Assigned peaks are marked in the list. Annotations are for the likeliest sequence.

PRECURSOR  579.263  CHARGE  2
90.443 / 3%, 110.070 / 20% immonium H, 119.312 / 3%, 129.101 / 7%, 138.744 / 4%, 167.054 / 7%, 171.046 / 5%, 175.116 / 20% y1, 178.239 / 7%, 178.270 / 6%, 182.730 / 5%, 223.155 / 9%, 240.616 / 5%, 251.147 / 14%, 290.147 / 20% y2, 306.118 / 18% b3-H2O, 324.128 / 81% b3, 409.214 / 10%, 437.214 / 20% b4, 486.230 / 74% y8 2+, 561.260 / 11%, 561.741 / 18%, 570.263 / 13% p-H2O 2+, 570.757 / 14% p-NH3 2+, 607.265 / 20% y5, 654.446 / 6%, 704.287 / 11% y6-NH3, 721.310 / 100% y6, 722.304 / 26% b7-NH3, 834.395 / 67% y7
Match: GEHINSTEDR (confidence 99%)
Mods: none
Explained intensity: 81%
Cleavages seen: 6 of 9
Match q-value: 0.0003
Precursor neutral mass: 1156.511 Da
Order not fixed by the main ion series: G1-E2, S6-E8

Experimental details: Proteins were digested with trypsin. Fragmentation by HCD.